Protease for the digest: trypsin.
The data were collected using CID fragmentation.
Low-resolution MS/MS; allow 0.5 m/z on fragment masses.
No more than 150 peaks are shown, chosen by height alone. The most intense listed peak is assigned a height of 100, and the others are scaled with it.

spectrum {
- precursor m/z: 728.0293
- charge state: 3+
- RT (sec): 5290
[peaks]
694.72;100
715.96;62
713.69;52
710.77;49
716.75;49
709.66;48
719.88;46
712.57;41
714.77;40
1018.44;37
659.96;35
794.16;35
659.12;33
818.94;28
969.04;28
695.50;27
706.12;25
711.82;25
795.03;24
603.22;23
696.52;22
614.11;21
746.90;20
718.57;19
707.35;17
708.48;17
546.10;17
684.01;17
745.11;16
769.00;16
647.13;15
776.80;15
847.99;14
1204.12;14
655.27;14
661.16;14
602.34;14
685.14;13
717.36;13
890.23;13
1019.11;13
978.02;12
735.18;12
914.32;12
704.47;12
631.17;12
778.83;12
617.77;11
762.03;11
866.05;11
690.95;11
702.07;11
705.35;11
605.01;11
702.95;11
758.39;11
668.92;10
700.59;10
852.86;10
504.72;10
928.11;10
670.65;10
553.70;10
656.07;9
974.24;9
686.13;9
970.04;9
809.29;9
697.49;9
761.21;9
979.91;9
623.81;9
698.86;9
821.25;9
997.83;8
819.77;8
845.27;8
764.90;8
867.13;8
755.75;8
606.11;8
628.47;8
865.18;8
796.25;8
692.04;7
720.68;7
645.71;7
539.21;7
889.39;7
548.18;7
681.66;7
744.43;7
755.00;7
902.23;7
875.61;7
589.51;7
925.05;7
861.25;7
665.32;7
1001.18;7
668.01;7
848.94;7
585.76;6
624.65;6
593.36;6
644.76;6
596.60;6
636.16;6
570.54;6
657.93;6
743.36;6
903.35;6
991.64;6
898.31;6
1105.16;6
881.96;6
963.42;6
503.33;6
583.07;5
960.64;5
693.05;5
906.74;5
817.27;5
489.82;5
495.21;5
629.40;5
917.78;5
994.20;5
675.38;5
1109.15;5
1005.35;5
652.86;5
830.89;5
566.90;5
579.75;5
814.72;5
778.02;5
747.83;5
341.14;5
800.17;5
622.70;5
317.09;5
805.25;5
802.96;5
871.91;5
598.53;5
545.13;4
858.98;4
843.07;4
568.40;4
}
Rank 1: PSWDVEYVEVIAFTDNAVK, probability 75%
Measured neutral mass: 2181.066 Da
Peak annotations:
546.10	y5
659.12	b11++
694.72	b12++
735.18	y13++
794.16	y7
818.94	b14++
969.04	b17++
1018.44	b18++